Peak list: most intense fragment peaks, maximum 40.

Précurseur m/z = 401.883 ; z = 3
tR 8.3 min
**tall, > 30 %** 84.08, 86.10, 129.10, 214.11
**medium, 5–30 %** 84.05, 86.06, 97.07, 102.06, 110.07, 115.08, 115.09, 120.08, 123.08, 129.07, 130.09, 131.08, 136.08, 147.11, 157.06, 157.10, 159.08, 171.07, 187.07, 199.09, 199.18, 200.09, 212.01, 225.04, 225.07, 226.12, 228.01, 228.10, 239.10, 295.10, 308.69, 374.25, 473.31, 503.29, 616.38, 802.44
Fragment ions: 129.10: a1+, 84.08: imm K-NH3, 86.10: imm L/I, 102.06: imm E, 503.29: y4+, 616.38: y5+, 84.05: imm E-H2O, 147.11: y1+, 130.09: y1-NH3+, 802.44: y7+, 226.12: b2-H2O+, 131.08: internal-SA-CO, 159.08: internal-SA, 374.25: y3+, 157.10: b1+, 187.07: internal-GE, 129.07: internal-AG, 308.69: y5++
Proposed sequence: [Formyl]-KSSAGELERAK
Assignment confidence: 75%
Alternatives: K[Formyl]SSAGELERAK (10%)
The doubt is over which residue is modified.
From protein: OmpA-like domain-containing protein (NITMOv2_2507, A0A0K2GD97)

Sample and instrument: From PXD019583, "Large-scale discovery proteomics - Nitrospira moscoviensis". The sample derives from Nitrospira moscoviensis. The digesting enzyme was trypsin. Measurements were performed with Q Exactive as the instrument.